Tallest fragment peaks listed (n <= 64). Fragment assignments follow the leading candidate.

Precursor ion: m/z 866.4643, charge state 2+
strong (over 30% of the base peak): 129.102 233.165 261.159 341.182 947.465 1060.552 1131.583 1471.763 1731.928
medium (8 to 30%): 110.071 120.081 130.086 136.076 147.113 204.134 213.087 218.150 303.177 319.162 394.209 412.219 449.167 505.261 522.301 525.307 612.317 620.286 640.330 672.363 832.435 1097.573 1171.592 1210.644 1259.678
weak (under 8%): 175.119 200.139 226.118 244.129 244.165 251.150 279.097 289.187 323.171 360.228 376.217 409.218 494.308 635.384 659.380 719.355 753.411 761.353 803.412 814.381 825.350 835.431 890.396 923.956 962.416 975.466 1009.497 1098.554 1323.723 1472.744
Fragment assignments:
- F immonium, 120.08
- y1-H2O, 129.10
- y1-NH3, 130.09
- y1, 147.11
- y2-H2O, 200.14
- int. PD, 213.09
- y2, 218.15
- a2, 233.17
- int. DK, 244.13
- b2, 261.16
- y3, 289.19
- int. PDK, 341.18
- y4, 376.22
- int. PDKA, 412.22
- y5, 505.26
- y6, 620.29
- int. PDKAID, 640.33
- b6, 672.36
- y7, 719.36
- y8, 832.44
- y9, 947.47
- y10, 1060.55
- y11, 1131.58
- b11-NH3, 1210.64
- y12, 1259.68
- y14, 1471.76
First choice: FLPDKAIDLVDESAAK
Assignment confidence: confident
Close rivals: -
Chemical formula: C78H126N18O26 | Calculated monoisotopic mass: 1730.9091 Da | Mass error: +2.9 ppm | Intensity explained: 65% | Bond coverage: 13 of 15 | From protein: Clp R domain-containing protein (LOC100834255, I1GQS6) | Residues: 460-475 | Precursor neutral mass: 1730.914 Da

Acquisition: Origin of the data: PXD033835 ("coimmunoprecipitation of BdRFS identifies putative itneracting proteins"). The sample derives from Brachypodium distachyon. Digestion: trypsin. MS/MS acquired on Q Exactive HF. Fragment peaks have been charge-reduced to 1+ wherever their charge could be determined.